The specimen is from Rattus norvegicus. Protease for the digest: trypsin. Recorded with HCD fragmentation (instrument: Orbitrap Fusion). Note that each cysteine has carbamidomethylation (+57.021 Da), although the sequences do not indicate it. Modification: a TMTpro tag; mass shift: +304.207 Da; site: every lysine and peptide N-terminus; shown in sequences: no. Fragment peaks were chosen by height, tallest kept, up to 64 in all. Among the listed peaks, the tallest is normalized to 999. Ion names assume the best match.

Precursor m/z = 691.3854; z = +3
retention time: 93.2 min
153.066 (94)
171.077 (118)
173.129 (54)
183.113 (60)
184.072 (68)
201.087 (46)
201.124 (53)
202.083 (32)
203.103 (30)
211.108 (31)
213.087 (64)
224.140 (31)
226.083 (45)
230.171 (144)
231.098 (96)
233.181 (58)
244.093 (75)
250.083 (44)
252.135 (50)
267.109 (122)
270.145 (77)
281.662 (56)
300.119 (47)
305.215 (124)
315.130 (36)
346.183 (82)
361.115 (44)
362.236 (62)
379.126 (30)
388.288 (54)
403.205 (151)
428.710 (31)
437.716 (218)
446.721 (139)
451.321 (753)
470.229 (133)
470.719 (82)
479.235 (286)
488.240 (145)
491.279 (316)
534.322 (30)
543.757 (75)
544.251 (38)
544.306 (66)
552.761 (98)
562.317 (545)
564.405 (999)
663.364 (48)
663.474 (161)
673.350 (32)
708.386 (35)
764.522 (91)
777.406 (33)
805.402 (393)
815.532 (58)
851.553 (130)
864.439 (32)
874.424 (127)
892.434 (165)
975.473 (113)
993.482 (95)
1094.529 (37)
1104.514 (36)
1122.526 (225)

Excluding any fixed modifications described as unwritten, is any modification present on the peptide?
No.

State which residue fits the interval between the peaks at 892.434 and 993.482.
The two peaks differ by 101.048; this matches threonine (T), residue mass 101.048.

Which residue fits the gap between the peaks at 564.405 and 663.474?
Spacing 99.069 -> valine (V), residue mass 99.068.

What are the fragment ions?
451.321 → y1 +K
564.405 → y2 +L
663.474 → y3 +V
764.522 → y4 +T
851.553 → y5 +S
362.236 → b1 +G
491.279 → b2 +E
562.317 → b3 +A
805.402 → b5 +EN
892.434 → b6 +S
993.482 → b7 +T
1122.526 → b8 +E
544.306 → b3-H2O
673.350 → b4-H2O
874.424 → b6-H2O
975.473 → b7-H2O
1104.514 → b8-H2O
534.322 → a3
777.406 → a5
864.439 → a6
1094.529 → a8
173.129 → int(TV-CO)
183.113 → int(TV-H2O)
184.072 → int(NS-H2O)
201.087 → int(EA)
201.124 → int(TV)
202.083 → int(NS)
203.103 → int(TE-CO)
213.087 → int(TE-H2O)
226.083 → int(EN-H2O)
231.098 → int(TE)
244.093 → int(EN)
315.130 → int(AEN)
305.215 → intact tag

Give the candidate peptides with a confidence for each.
GEAENSTEVSTVLK
Match probability: 99%

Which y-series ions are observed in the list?
y1, y2, y3, y4 and y5.